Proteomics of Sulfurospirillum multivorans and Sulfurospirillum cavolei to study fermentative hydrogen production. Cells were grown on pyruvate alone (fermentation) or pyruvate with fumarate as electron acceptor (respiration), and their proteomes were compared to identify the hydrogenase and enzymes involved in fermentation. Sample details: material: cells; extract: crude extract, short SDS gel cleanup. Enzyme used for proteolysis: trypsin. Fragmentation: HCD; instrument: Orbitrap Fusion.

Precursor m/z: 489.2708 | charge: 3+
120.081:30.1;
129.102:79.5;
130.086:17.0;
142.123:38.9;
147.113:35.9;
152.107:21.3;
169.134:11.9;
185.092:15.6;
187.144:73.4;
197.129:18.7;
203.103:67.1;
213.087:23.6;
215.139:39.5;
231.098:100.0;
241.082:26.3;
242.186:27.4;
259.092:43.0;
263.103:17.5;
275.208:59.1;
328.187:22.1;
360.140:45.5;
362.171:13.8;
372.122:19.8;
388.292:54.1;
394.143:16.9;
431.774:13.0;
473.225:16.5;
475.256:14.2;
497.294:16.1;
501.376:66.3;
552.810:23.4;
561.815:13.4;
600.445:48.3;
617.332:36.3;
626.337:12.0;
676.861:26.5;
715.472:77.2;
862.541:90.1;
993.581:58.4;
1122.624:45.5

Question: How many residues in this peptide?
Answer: 12 residues long.

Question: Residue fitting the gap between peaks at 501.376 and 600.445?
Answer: That is a gap of 99.069, so it matches valine (V) (residue mass 99.068).

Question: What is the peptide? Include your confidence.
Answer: LTEEMFDVLLKK
Chance of being right: 99%
Other candidates: nothing close

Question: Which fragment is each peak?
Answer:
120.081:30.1 imm(F);
129.102:79.5 y1-H2O;
130.086:17.0 y1-NH3;
142.123:38.9 ?;
147.113:35.9 y1;
152.107:21.3 ?;
169.134:11.9 ?;
185.092:15.6 ?;
187.144:73.4 a2;
197.129:18.7 b2-H2O;
203.103:67.1 int TE-CO;
213.087:23.6 int TE-H2O;
215.139:39.5 b2;
231.098:100.0 int TE;
241.082:26.3 int EE-H2O;
242.186:27.4 int LK;
259.092:43.0 int EE;
263.103:17.5 int FD;
275.208:59.1 y2;
328.187:22.1 int DVL;
360.140:45.5 int TEE;
362.171:13.8 int FDV;
372.122:19.8 ?;
388.292:54.1 y3;
394.143:16.9 int MFD;
431.774:13.0 y7²⁺;
473.225:16.5 b4;
475.256:14.2 int FDVL;
497.294:16.1 y8²⁺;
501.376:66.3 y4;
552.810:23.4 y9-H2O²⁺;
561.815:13.4 y9²⁺;
600.445:48.3 y5;
617.332:36.3 y10-H2O²⁺;
626.337:12.0 y10²⁺;
676.861:26.5 y11²⁺;
715.472:77.2 y6;
862.541:90.1 y7;
993.581:58.4 y8;
1122.624:45.5 y9

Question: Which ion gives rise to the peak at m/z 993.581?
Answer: It is y8 at m/z 993.581: the last 8 residues (MFDVLLKK), charge 1+.

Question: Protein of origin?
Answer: Lysine--tRNA ligase (lysS, A0A2D3WGK0, Sulfurospirillum cavolei), residues 284 to 295 (shared; other genes: 1).